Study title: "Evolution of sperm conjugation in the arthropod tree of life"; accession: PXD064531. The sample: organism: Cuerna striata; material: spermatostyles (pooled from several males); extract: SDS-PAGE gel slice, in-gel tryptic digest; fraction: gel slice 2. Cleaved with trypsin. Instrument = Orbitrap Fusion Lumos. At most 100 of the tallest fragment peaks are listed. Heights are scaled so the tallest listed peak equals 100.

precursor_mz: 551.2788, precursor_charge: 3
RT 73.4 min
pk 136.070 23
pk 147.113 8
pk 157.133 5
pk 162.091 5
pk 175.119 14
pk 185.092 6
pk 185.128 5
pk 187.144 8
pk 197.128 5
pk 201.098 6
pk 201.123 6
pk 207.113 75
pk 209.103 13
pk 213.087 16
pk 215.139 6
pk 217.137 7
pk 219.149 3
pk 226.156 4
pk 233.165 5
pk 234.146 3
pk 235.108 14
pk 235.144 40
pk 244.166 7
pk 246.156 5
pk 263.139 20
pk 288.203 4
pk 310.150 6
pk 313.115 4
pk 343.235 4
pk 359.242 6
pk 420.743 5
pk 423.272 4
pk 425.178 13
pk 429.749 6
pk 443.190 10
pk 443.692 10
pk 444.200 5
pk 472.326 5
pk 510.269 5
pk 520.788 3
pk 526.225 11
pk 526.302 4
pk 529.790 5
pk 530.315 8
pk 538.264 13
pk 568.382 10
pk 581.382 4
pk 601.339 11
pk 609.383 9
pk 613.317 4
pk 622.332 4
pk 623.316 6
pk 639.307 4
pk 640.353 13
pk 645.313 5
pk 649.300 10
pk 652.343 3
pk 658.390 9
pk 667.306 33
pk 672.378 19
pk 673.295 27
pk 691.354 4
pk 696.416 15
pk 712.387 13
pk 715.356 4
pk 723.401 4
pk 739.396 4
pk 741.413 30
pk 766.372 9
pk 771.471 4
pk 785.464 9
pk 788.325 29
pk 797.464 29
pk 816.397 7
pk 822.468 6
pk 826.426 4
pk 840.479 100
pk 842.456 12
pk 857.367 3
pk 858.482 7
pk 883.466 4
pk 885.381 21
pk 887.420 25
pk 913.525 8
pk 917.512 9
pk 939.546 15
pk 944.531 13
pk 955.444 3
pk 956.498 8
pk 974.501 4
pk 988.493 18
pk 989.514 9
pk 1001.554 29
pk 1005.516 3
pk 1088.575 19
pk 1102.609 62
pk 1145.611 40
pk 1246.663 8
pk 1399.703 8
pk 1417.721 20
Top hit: SFGGGTGSGFTSHLLAR (almost certain)
Formula: C72H110N22O23; Theoretical neutral mass: 1650.8114 Da; Share of listed intensity explained: 24%; From protein: Tubulin alpha chain (g.28704, A0A1B6G5S4); Position in protein: 142-158; Observed mass: 1650.815 Da
Fragment ions: y1 at 175.119, a2 at 207.113, b2 at 235.108, y2 at 246.156, y3 at 359.242, y4 at 472.326, y5 at 609.383, y13^2 at 652.343, y6 at 696.416, y7 at 797.464, y8 at 944.531, y9 at 1001.554, y11 at 1145.611, y12 at 1246.663, y15-18 at 1399.703, y15 at 1417.721